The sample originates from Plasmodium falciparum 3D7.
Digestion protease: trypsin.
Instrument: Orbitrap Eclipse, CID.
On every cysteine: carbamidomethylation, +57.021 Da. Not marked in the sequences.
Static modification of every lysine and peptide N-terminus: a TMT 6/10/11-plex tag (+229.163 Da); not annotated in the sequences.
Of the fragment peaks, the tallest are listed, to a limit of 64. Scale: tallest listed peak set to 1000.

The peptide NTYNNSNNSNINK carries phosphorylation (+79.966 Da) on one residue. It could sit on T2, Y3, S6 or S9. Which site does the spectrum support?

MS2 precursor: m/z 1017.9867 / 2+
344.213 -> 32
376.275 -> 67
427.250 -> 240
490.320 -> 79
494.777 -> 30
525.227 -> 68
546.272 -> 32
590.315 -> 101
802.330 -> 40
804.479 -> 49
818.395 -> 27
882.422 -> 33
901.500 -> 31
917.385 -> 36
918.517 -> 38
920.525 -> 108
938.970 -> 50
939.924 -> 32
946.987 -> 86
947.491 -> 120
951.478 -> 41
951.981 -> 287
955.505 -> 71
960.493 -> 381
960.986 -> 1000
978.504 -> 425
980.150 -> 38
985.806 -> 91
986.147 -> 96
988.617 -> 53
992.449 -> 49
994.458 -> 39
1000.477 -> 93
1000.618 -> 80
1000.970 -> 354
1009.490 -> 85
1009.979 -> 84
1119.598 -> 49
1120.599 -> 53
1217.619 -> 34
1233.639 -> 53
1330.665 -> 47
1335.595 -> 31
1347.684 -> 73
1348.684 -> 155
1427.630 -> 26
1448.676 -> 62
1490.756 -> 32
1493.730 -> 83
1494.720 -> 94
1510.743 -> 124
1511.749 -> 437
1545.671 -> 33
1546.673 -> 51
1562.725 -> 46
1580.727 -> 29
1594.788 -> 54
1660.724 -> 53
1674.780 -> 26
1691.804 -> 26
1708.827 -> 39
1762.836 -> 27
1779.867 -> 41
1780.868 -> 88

A modification at T2 accounts for b2+ at 525.227 and y11+ at 1510.743, whereas one at Y3 does not. For b2+ at 525.227, y10+ at 1347.684 and y11+ at 1510.743, T2 gives a match and placement on S6 gives none. The modification must be on T2, not on S9, to fit b2+ at 525.227, y10+ at 1347.684 and y11+ at 1510.743. T2 is the modified position, so the peptide reads NT(ph)YNNSNNSNINK.

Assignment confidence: almost certain
Interpreted peaks:
344.213	b1+
376.275	y1+
427.250	b2-H3PO4+
490.320	y2+
525.227	b2+
590.315	b3-H3PO4+
802.330	b4+
804.479	y5+
818.395	b5-H3PO4+
901.500	y6-NH3+
918.517	y6+
1119.598	y8+
1120.599	y8+ iso1
1233.639	y9+
1330.665	y10-NH3+
1347.684	y10+
1493.730	y11-NH3+
1510.743	y11+